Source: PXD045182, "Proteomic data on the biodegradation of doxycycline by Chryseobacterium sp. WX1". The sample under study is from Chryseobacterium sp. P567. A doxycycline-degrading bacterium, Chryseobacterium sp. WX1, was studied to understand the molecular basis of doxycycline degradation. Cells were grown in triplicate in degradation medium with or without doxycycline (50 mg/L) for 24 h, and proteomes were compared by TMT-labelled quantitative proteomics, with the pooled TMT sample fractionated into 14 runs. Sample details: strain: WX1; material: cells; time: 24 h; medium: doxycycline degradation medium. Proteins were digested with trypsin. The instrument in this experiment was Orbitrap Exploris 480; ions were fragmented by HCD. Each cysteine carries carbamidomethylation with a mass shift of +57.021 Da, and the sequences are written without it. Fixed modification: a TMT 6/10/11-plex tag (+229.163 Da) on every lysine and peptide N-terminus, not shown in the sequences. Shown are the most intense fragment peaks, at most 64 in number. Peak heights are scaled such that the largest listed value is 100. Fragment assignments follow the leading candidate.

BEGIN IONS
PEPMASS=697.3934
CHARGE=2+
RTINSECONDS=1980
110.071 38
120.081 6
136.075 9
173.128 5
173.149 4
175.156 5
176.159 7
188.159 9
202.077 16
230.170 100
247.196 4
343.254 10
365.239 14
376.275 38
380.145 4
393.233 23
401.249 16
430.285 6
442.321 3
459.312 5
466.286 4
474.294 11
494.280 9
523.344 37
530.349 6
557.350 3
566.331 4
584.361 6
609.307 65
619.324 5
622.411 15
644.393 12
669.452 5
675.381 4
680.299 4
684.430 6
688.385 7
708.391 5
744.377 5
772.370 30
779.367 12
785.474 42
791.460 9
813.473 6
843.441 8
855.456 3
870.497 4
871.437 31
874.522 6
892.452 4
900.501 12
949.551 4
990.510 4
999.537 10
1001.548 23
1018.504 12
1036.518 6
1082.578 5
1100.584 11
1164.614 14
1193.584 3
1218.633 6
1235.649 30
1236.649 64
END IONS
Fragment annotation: 230.170 [tag ion], 609.307 [b(3)], 785.474 [y(4)], 376.275 [y(1)], 523.344 [y(2)], 871.437 [b(5)], 772.370 [b(4)], 1001.548 [y(6)], 393.233 [b(1)], 622.411 [y(3)], 365.239 [a(1)], 1018.504 [b(6)], 900.501 [y(5)], 136.075 [Imm-Y], 494.280 [b(2)], 843.441 [a(5)], 688.385 [precursor-H2O²⁺], 120.081 [Imm-F], 744.377 [a(4)], 380.145 [int TDY], 990.510 [a(6)], 466.286 [a(2)]
Peptide call: YTDYVFK [likely, 65%]; or YTDVYFK [unlikely, 10%]
The peaks leave doubt about the order of one residue pair.